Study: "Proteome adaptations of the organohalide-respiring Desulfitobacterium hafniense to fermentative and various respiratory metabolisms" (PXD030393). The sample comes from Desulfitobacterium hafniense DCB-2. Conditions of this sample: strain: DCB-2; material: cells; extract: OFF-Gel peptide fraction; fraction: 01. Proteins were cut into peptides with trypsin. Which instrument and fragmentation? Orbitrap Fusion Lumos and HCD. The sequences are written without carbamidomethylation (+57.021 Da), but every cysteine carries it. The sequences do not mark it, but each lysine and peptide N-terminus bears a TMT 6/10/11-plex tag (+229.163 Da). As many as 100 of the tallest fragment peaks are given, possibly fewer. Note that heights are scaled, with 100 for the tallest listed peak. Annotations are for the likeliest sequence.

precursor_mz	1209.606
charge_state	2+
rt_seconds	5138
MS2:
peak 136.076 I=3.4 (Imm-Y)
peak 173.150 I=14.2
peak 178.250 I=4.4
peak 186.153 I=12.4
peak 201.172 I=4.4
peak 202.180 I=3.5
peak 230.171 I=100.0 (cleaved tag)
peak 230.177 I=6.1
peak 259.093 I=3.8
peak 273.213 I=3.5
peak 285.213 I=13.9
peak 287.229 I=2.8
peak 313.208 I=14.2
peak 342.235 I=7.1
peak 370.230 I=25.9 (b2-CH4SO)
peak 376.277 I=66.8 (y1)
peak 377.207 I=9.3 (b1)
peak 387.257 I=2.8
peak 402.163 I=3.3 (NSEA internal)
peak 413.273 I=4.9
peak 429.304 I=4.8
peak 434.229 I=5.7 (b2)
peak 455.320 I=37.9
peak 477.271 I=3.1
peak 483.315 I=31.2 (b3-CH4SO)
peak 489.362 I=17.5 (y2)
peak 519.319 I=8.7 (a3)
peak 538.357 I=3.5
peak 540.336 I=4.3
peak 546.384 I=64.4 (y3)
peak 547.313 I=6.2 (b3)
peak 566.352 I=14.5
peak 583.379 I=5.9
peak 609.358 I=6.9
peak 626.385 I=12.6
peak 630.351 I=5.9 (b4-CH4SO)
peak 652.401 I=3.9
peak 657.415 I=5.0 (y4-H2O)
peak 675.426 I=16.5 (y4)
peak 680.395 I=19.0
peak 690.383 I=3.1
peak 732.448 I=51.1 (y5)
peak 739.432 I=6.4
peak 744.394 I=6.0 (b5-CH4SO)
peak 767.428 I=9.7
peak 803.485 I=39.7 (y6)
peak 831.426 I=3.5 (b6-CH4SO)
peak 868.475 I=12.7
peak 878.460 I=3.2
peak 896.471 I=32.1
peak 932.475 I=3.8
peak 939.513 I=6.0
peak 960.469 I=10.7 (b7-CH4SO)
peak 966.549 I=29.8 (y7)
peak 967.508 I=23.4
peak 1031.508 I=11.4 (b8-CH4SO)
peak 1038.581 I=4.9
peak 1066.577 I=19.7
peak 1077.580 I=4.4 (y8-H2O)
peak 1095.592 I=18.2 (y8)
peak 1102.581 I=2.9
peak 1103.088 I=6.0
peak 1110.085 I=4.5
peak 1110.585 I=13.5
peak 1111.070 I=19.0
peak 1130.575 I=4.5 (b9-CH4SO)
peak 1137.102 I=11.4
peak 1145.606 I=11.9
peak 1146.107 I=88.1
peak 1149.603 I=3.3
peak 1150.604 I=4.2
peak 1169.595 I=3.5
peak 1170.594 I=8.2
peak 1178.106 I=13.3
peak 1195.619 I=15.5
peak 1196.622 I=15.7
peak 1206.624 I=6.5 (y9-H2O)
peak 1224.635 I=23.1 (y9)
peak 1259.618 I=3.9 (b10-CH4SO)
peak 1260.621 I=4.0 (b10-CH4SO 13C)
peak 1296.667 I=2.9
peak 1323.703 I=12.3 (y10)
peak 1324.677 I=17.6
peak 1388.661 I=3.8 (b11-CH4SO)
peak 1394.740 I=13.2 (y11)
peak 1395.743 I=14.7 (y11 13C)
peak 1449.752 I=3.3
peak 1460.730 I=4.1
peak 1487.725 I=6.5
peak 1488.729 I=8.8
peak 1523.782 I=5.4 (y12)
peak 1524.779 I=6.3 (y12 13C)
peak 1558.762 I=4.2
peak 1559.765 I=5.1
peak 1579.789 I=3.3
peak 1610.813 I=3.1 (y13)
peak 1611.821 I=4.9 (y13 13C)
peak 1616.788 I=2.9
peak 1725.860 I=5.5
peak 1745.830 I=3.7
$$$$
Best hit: M[Oxidation]GLM[Oxidation]NSEAVEEYAGEGLK [99%]
Chemical formula: C97[13C]8H170N22[15N]2O36S2; Monoisotopic mass: 2417.1860 Da; Intensity explained: 51%; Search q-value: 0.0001; Residues the ladder does not order: M4-N5